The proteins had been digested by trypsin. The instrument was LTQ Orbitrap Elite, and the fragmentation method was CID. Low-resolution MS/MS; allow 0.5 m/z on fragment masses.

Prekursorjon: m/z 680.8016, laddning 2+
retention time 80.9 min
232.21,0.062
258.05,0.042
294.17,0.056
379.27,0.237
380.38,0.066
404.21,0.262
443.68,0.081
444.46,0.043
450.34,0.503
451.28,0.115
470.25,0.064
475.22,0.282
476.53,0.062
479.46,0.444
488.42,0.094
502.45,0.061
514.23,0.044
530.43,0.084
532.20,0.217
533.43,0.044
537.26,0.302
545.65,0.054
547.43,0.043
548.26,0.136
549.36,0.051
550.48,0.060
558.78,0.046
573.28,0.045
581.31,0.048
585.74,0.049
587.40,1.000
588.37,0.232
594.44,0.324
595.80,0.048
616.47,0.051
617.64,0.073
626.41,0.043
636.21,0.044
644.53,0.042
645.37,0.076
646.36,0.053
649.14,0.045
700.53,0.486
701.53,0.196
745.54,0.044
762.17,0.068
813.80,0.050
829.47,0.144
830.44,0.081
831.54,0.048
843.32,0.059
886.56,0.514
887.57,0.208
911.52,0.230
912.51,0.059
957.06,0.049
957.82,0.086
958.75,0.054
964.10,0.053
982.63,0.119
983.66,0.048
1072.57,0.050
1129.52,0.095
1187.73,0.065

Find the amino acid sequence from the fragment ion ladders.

In neutral form, the 2+ precursor at m/z 680.8016 has a mass of 1359.589 Da.

Take water plus a proton (19.018) as the start and read the y series from the C-terminus:
y2 232.21: +213.19 = a mass that would fit G + R, or N + V
y3 379.27: +147.06 = F
y4 450.34: +71.07 = A
y5 587.40: +137.06 = H
y6 700.53: +113.13 = L/I
y7 829.47: +128.94 = E
y8 886.56: +57.09 = G
y? 1072.57: +186.01 = a mass that would fit W, or A + D, or E + G, or S + V
y? 1187.73: +115.16 = D
Intact peptide (MH+) less the final y ion: 172.87 = residues not identified by this step

b fragments, read from the N-terminus, starting with one proton (1.007):
b? 404.21: +403.20 = residues not identified by this step
b? 475.22: +71.01 = A
b? 532.20: +56.98 = G
b? 911.52: +379.32 = residues not identified by this step
b? 982.63: +71.11 = A
b? 1129.52: +146.89 = F
Spacing between the final b ion and MH+ minus water: 213.07 = a mass that would fit G + R, or N + V

Across the two ladders, b 404.21 to the complement of y 1072.57: 115.18 = D

Together the steps give [172.87]DDAGELHAF[213.19], with each open stretch written as its mass. Any L could be I.

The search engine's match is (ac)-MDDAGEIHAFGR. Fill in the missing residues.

- (ac)-M: calculated 173.051, observed 172.87
- GR: calculated 213.123, observed 213.19
Its calculated mass is 1359.588 Da, and the precursor gives 1359.589.

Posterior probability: 99%
Marked peaks:
232.21: y2
379.27: y3
380.38: y3 isotope
404.21: b3
443.68: y8++
450.34: y4
451.28: y4 isotope
475.22: b4
479.46: y9++
514.23: b5-H2O
532.20: b5
587.40: y5
588.37: y5 isotope
594.44: y11++
700.53: y6
701.53: y6 isotope
829.47: y7
830.44: y7 isotope
886.56: y8
887.57: y8 isotope
911.52: b8
912.51: b8 isotope
982.63: b9
983.66: b9 isotope
1072.57: y10
1129.52: b10
1187.73: y11